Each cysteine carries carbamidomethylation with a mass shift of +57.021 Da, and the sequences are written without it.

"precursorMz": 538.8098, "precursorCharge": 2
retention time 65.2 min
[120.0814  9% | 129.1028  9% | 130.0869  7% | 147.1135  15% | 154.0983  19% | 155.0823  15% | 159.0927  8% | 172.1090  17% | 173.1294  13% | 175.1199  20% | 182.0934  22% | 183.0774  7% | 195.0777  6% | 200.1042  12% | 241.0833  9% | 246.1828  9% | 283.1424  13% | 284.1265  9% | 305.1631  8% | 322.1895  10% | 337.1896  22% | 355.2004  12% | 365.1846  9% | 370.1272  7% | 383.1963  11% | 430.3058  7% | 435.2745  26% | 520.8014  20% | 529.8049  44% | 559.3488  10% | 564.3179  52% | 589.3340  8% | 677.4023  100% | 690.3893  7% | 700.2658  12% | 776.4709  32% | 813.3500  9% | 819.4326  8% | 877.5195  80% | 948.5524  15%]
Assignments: immonium F = 120.0814 | a2+ = 172.1090 | y1+ = 175.1199 | b2-H2O+ = 182.0934 | b2-NH3+ = 183.0774 | b2+ = 200.1042 | b3-H2O+ = 283.1424 | b3-NH3+ = 284.1265 | y2-NH3+ = 305.1631 | y2+ = 322.1895 | b4-NH3+ = 383.1963 | y3+ = 435.2745 | p-H2O++ = 529.8049 | y4+ = 564.3179 | y5+ = 677.4023 | y6+ = 776.4709 | y7+ = 877.5195 | y8+ = 948.5524
Peptide call: QATVLELFR, confident
Precursor mass error: +2.3 ppm
Intensity explained: 67%
Backbone bonds with an ion: 8 of 8
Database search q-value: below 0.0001
Residues the ladder does not order: none

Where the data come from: Material from Zalophus californianus was analysed. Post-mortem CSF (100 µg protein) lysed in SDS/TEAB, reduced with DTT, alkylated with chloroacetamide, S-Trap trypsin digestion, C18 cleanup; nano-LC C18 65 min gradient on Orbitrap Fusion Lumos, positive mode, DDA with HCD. Sample conditions: material: cerebrospinal fluid; setting: stranded animals in rehabilitation, collected post-mortem. Digest: trypsin. The peptides were measured on Orbitrap Fusion Lumos.